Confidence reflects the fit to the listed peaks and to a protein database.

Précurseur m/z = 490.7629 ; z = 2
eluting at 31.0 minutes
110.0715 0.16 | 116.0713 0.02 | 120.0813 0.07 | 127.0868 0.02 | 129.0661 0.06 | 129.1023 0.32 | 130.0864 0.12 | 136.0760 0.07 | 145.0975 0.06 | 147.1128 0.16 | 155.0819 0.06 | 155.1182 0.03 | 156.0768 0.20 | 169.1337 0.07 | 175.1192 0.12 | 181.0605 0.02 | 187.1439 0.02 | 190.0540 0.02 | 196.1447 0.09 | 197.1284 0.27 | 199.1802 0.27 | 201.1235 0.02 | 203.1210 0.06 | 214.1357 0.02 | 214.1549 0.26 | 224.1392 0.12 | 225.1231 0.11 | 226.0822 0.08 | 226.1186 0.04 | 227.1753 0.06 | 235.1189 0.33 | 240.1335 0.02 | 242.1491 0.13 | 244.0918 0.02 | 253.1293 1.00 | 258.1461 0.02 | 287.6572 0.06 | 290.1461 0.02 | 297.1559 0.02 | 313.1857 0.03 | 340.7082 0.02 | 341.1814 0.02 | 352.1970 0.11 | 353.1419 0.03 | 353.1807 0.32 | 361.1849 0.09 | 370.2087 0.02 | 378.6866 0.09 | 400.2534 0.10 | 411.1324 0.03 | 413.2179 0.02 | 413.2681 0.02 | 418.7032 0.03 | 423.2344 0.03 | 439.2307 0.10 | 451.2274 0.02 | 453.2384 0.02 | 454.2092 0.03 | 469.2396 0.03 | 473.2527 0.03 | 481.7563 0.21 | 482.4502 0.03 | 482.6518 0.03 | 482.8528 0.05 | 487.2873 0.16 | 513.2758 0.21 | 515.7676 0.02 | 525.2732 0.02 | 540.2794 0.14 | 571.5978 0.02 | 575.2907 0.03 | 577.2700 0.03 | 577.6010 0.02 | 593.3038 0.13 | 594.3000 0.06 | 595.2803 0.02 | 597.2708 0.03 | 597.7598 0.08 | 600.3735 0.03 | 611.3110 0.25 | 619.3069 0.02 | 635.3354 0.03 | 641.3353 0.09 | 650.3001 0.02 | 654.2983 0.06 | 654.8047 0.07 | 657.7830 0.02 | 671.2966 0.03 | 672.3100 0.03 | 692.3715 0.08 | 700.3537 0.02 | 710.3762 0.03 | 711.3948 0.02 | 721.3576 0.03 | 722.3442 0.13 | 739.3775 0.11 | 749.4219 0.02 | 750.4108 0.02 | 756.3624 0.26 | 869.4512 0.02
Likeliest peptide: QLQATSVPH, firm
Formula: C42H69N13O14
Mass error: +2.6 ppm
Explained intensity: 52%
Bond coverage: 7 of 8
Protein's organism: Homo sapiens
Precursor neutral mass: 979.511 Da
Order not fixed by the main ion series: Q1-L2
Assignments: 110.0715 (immonium H) | 156.0768 (y1) | 169.1337 (VP-CO internal) | 197.1284 (VP internal) | 214.1549 (a2) | 224.1392 (b2-H2O) | 225.1231 (b2-NH3) | 235.1189 (y2-H2O) | 242.1491 (b2) | 253.1293 (y2) | 297.1559 (y6-H2O++) | 313.1857 (LQA internal) | 352.1970 (y3) | 353.1807 (b3-NH3) | 361.1849 (y7-H2O++) | 370.2087 (b3) | 423.2344 (b4-H2O) | 439.2307 (y4) | 481.7563 (precursor-H2O++) | 525.2732 (b5-NH3) | 540.2794 (y5) | 593.3038 (y6-H2O) | 611.3110 (y6) | 710.3762 (b7-H2O) | 721.3576 (y7-H2O) | 722.3442 (y7-NH3) | 739.3775 (y7)

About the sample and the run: The sample was taken from Homo sapiens. Fragmentation was done with HCD.